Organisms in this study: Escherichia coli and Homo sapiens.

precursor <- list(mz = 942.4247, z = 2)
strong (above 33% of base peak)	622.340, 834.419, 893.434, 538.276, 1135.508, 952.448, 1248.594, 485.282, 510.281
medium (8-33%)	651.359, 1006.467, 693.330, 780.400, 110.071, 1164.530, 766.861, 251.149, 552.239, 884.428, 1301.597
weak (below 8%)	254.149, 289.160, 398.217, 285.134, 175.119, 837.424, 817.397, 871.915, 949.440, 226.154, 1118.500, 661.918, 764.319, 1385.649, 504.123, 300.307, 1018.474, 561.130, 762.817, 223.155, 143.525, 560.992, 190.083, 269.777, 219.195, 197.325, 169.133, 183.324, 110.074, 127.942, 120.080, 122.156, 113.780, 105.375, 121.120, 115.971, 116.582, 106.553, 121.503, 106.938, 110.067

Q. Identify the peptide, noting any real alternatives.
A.
1) AS(ph)IFHIEGDPDHPVNR - 99%

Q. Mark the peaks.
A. immonium H (110.071), immonium F (120.080), y1 (175.119), internal HI-CO (223.155), internal HI (251.149), b3-H3PO4 (254.149), internal FH (285.134), y2 (289.160), internal IFH (398.217), y4 (485.282), b5-H3PO4 (538.276), y5 (622.340), b6-H3PO4 (651.359), y12^2 (693.330), y13^2 (766.861), b7-H3PO4 (780.400), y7-NH3 (817.397), y7 (834.419), b8-H3PO4 (837.424), prec-H3PO4^2 (893.434), y8 (949.440), b9-H3PO4 (952.448), y9 (1006.467), y10 (1135.508), b11-H3PO4 (1164.530), y11 (1248.594), b12-H3PO4 (1301.597), y12 (1385.649)

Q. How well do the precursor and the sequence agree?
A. Taking 942.4254 as the calculated m/z, the error equals -0.8 ppm.

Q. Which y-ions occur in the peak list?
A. y1, y2, y4, y5, y7, y8, y9, y10, y11, y12 and y13.